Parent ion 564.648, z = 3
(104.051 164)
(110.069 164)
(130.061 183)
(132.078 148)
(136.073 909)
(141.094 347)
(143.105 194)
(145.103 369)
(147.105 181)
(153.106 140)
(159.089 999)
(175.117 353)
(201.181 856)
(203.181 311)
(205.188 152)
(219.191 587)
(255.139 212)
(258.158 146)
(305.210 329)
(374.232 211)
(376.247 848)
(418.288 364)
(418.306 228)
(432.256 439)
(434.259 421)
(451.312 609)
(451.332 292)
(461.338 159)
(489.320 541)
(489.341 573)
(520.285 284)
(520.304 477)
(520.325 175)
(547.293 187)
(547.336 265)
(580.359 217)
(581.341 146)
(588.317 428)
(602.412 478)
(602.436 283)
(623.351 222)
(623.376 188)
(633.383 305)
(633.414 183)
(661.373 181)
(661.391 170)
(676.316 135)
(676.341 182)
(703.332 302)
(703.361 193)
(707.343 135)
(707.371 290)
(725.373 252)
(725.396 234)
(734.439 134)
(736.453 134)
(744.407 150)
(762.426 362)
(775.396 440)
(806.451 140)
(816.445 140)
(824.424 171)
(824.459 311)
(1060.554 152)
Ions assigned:
y1	175.117
y6	588.317
y7	703.332
b1	418.288
b2	547.336
b3	661.391
b4	762.426
y2-NH3	255.139
b4-H2O	744.407
a3	633.383
intact tag	305.210
Best match: [+304.2054]-LENTLLDGSTAPR at M+1
How sure: 0.80
Alternatives: [+304.2054]-ALLYESMEK[+304.2054], 0.15
More than one peptide fits the precursor and some of the fragments.
Observed mass: 1690.922 Da (M+1 peak)

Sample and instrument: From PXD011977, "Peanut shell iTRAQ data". This sample is of Arachis hypogaea origin. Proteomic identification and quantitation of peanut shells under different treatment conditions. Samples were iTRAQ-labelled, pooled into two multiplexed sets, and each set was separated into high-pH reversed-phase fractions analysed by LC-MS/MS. Experimental condition: run type: fraction series; material: shell; extract: high-pH reversed-phase peptide fraction; itraq channels: mixed treatment conditions. The sample was digested using trypsin. The spectra were recorded on TripleTOF 5600.